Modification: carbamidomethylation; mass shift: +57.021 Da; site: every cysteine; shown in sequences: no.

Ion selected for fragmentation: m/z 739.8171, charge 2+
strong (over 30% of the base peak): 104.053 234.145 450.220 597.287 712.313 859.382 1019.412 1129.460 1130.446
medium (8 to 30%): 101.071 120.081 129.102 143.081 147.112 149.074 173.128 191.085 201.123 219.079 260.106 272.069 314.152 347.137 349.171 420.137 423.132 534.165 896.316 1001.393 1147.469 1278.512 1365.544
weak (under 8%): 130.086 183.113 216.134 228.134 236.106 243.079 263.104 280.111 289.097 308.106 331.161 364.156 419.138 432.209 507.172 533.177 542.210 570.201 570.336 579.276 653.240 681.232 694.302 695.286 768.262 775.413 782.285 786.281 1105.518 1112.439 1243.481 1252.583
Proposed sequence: ISMQCFDFTDSK
Confidence in the match: almost certain, 99%
Precursor error: -1.4 ppm | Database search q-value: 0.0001 | Residues the ladder does not order: none
Matched peaks:
mz,ion
1019.412,y8+
859.382,y7+
597.287,y5+
104.053,imm. M
712.313,y6+
234.145,y2+
1129.460,y9-H2O+
450.220,y4+
201.123,b2+
1365.544,y11+
260.106,MQ internal
173.128,a2+
1147.469,y9+
423.132,CFD internal
349.171,y3+
191.085,SM-CO internal
1278.512,y10+
1001.393,y8-H2O+
314.152,b3-H2O+
347.137,SMQ internal
101.071,imm. Q
219.079,SM internal
120.081,imm. F
129.102,y1-H2O+
147.112,y1+
420.137,MQC internal
183.113,b2-H2O+
289.097,QC internal
695.286,y6-NH3+
280.111,CF-CO internal
308.106,CF internal
216.134,y2-H2O+
263.104,FD internal
579.276,y5-H2O+
432.209,y4-H2O+
331.161,y3-H2O+
507.172,SMQC internal
570.201,CFDF internal
694.302,y6-H2O+
130.086,y1-NH3+

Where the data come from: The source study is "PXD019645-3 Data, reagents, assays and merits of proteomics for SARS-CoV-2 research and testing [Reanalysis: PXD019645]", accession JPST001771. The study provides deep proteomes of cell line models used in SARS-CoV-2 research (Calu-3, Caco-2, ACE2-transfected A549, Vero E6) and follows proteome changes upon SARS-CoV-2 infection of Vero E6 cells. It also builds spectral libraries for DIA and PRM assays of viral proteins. Sample conditions: material: cells. Proteolysis was carried out with trypsin. Which instrument? Orbitrap Fusion Lumos.